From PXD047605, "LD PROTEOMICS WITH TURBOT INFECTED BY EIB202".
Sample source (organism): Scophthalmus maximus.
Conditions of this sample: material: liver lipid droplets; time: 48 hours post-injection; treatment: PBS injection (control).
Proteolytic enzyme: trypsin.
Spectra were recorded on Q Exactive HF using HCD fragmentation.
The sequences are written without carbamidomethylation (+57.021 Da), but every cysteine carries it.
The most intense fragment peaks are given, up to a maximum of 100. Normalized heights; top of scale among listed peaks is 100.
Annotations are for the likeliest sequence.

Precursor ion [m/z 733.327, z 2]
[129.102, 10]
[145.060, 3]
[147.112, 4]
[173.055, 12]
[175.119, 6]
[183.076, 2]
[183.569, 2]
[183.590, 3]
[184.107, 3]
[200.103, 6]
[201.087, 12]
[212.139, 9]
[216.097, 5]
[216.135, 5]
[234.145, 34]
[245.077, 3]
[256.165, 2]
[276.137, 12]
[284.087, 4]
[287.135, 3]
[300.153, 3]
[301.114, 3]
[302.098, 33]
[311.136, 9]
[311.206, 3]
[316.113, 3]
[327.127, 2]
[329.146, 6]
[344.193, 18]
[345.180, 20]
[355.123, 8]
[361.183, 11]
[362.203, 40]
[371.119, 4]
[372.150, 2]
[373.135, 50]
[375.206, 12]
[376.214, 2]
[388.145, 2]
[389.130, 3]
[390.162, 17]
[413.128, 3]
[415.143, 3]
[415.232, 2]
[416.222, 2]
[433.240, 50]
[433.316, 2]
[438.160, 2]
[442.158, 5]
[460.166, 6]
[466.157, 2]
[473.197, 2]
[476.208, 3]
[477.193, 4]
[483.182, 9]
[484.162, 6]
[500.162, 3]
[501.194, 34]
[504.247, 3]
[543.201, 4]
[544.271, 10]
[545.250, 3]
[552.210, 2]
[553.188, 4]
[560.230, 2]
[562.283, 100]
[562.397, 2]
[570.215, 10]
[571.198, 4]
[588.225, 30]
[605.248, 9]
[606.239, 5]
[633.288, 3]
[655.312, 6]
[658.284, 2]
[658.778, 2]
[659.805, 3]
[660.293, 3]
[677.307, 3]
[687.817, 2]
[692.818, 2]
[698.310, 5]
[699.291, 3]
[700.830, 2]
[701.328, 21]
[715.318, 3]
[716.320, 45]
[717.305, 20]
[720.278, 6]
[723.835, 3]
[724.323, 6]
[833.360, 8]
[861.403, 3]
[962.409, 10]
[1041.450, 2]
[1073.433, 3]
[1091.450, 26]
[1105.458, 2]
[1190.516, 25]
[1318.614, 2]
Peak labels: 175.119 is y1 +R | 361.183 is y3 +GE | 476.208 is y4 +N[Deamidated] | 605.248 is y5 +E | 720.278 is y6 +D | 833.360 is y7 +L | 962.409 is y8 +E | 1091.450 is y9 +E | 1190.516 is y10 +V | 1318.614 is y11 +K | 659.805 is y11(2+) | 276.137 is b2 +M[Oxidation]K | 375.206 is b3 +V | 504.247 is b4 +E | 633.288 is b5 +E | 861.403 is b7 +LD | 1105.458 is b9 +EN[Deamidated] | 287.135 is y2-17 | 588.225 is y5-17 | 473.197 is y8-17(2+) | 1073.433 is y9-18 | 212.139 is b2-64 | 311.206 is b3-64 | 701.328 is precursor-64(2+) | 724.323 is precursor-18(2+) | 284.087 is internal EN[Deamidated]G-18 | 302.098 is internal EN[Deamidated]G
Best candidate: M[Oxidation]KVEELDEN[Deamidated]GER (prob. 98%)
Calculated mass: 1464.6402 Da
Intensity explained: 28%
Bonds covered: 10 of 11
Neutral mass: 1464.639 Da
Residues whose order the peaks leave open: G10-E11